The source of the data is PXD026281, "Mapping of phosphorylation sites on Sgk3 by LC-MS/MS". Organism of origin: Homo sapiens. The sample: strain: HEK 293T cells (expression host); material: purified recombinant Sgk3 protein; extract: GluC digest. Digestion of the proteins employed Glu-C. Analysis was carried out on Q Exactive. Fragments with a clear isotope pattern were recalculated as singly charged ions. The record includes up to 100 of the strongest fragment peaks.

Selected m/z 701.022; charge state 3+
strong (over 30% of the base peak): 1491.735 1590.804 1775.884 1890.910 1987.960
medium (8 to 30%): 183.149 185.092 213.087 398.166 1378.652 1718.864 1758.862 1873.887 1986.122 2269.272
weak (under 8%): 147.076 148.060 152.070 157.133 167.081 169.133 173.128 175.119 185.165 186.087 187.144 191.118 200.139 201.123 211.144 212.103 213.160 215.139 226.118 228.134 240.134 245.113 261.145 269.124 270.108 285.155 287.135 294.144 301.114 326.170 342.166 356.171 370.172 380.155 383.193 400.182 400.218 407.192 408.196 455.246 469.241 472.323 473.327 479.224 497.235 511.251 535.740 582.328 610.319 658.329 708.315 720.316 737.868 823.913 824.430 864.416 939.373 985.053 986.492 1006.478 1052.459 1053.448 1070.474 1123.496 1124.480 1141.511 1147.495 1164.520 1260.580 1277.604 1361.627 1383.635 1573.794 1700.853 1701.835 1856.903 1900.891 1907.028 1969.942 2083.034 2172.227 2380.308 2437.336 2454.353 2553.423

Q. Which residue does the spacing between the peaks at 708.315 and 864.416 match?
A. The spacing of 156.101 matches arginine (R), whose residue mass is 156.101.

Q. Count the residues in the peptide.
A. Residue count: 18.

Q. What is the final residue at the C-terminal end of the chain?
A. Glutamate [E].

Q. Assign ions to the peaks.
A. 148.060 is y1, 245.113 is y2, 708.315 is y5, 864.416 is y6, 497.235 is y7^2+, 1164.520 is y9, 1277.604 is y10, 1378.652 is y11, 1491.735 is y12, 1590.804 is y13, 1718.864 is y14, 1775.884 is y15, 1890.910 is y16, 1987.960 is y17, 211.144 is b2, 326.170 is b3, 383.193 is b4, 511.251 is b5, 610.319 is b6, 1147.495 is y9-17, 1260.580 is y10-17, 1361.627 is y11-17, 1700.853 is y14-18, 1701.835 is y14-17, 1758.862 is y15-17, 1873.887 is y16-17, 1969.942 is y17-18, 183.149 is a2, 582.328 is a6, 185.092 is int(PD-28), 185.165 is int(VI-28), 186.087 is int(GQ), 187.144 is int(IT-28), 200.139 is int(QV-28), 213.087 is int(PD), 213.160 is int(VI), 215.139 is int(IT), 228.134 is int(QV), 270.108 is int(PDG), 285.155 is int(GQV), 301.114 is int(DGQ), 398.166 is int(PDGQ), 400.182 is int(DGQV)

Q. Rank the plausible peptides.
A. LPDGQVITIGNERFRC(+57.02)PE, secure

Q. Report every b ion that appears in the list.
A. b2, b3, b4, b5 and b6.